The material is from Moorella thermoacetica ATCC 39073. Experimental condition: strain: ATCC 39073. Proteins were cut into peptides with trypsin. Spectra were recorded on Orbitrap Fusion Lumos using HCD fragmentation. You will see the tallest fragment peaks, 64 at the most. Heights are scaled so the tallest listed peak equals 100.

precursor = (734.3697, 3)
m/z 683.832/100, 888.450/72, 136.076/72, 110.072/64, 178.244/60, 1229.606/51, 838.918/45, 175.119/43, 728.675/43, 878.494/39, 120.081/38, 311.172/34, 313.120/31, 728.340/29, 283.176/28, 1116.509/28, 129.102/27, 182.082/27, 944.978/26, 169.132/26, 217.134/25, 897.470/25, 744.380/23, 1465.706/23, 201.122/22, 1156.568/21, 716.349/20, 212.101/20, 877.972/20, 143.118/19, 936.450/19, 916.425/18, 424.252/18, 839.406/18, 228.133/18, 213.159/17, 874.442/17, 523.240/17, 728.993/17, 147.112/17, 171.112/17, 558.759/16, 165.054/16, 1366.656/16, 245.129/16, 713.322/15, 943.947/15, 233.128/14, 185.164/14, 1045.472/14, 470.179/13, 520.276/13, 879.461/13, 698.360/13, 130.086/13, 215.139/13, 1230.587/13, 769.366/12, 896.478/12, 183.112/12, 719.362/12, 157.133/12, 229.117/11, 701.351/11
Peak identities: [(110.07, "imm. H"), (120.08, "imm. F"), (136.08, "imm. Y"), (182.08, "y1"), (183.11, "int. VT-H2O"), (185.16, "int. VL-CO"), (201.12, "int. VT"), (212.10, "int. PGG"), (213.16, "int. VL"), (217.13, "int. LM-CO"), (228.13, "int. QV"), (245.13, "int. LM"), (311.17, "int. VPGG"), (313.12, "y2"), (424.25, "int. PGGVL"), (470.18, "b4"), (523.24, "b9^2"), (558.76, "b10^2"), (683.83, "b12^2"), (769.37, "b7"), (838.92, "b16^2"), (888.45, "b17^2"), (916.43, "b8"), (944.98, "b18^2"), (1045.47, "b9"), (1116.51, "b10"), (1229.61, "b11"), (1366.66, "b12"), (1465.71, "b13")]
Top candidate: M(+15.99)GHQVTVFEALHVPGGVLMY [confident, 99%]
Intensity explained: 55%
Bonds covered: 12 of 19
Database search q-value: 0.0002
Neutral mass: 2200.087 Da